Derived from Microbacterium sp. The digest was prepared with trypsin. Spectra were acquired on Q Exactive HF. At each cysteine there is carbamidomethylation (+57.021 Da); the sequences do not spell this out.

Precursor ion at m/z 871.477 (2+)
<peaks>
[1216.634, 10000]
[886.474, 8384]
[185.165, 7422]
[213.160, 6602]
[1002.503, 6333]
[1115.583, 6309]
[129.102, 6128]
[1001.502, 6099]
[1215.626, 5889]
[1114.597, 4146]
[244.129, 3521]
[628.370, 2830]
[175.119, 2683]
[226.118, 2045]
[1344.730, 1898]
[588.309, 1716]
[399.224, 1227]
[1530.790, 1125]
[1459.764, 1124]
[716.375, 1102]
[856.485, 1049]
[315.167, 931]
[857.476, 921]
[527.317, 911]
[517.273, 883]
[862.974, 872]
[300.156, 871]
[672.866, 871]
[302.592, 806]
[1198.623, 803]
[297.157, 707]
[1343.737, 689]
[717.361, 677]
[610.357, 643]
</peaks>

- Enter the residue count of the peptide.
  Peptide length = 16 residues.

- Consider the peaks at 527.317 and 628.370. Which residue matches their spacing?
  The gap amounts to 101.053; the matching residue is threonine (T) at residue mass 101.048.

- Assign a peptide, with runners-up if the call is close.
  VLADKTIDGLQANVER, probability 0.99

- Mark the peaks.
    175.119 y1
  517.273 y4
  588.309 y5
  716.375 y6
  886.474 y8
  1001.502 y9
  1114.597 y10
  1215.626 y11
  1343.737 y12
  213.160 b2
  399.224 b4
  527.317 b5
  628.370 b6
  856.485 b8
  1198.623 y11-NH3
  610.357 b6-H2O
  185.165 a2
  862.974 prec-NH3²⁺
  244.129 internal-DK
  300.156 internal-LAD
  315.167 internal-ADK
  1002.503 y9 M+1

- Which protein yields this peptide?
  Fumarate hydratase class II (fumC, A0AAD3X3T4, Microbacterium maritypicum), residues 378 to 393; the same sequence is also encoded elsewhere (other genes: 1).